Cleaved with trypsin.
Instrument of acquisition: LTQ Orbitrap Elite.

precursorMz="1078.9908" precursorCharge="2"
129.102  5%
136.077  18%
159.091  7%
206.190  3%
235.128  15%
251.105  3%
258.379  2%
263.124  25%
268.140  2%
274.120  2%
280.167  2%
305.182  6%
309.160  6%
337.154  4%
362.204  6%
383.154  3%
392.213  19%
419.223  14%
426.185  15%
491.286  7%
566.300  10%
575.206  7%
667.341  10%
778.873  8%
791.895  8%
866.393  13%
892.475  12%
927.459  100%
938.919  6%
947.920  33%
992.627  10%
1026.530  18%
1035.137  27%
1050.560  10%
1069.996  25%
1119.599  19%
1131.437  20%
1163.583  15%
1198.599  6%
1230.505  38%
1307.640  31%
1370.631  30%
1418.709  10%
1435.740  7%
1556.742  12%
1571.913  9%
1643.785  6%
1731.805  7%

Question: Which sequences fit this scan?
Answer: VYYC(mmts)FQGSHVPYTFGGGTK - good

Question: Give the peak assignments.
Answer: 129.102 y1-H2O; 136.077 immonium Y; 305.182 y3; 362.204 y4; 419.223 y5; 566.300 y6; 575.206 b4; 667.341 y7; 791.895 y15 2+; 866.393 y16 2+; 927.459 y9; 938.919 y17-H2O 2+; 947.920 y17 2+; 1026.530 y10; 1069.996 precursor-H2O 2+; 1131.437 b9; 1163.583 y11; 1230.505 b10; 1307.640 y13